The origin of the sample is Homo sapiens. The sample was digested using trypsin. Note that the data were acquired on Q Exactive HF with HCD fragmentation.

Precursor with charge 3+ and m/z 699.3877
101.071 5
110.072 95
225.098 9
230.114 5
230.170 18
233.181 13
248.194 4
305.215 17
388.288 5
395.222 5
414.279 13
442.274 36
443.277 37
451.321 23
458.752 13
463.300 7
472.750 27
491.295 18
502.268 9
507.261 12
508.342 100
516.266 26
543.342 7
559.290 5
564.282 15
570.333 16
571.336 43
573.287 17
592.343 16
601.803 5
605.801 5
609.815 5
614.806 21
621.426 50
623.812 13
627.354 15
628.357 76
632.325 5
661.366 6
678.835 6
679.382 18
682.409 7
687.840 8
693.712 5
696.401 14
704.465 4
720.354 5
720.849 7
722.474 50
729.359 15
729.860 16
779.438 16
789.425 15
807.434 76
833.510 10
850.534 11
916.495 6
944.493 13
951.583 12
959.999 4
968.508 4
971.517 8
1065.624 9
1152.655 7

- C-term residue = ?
  Lysine, i.e. K.

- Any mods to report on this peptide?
  Yes. Modification(s): a TMTpro tag on the N-terminus and a TMTpro tag on K13.

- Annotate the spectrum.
  451.321  y1
508.342  y2
621.426  y3
722.474  y4
850.534  y5
951.583  y6
1065.624  y7
1152.655  y8
491.295  b1
592.343  b2
679.382  b3
807.434  b4
944.493  b5
472.750  b5(2+)
516.266  b6(2+)
573.287  b7(2+)
623.812  b8(2+)
687.840  b9(2+)
704.465  y4-18
833.510  y5-17
661.366  b3-18
789.425  b4-18
507.261  b6-18(2+)
564.282  b7-18(2+)
614.806  b8-18(2+)
678.835  b9-18(2+)
729.359  b10-18(2+)
463.300  a1
779.438  a4
916.495  a5
693.712  p-17(3+)
225.098  internal-HS
230.114  internal-TQ
101.071  imm. Q
110.072  imm. H
305.215  intact tag
729.860  b10-18(2+) iso1

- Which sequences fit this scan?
  (tmtpro)-WTSQHSNTQTLGK(tmtpro)
Confidence: 99%

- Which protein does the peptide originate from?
  La-related protein 1 (LARP1, Q6PKG0), residues 1084 to 1096.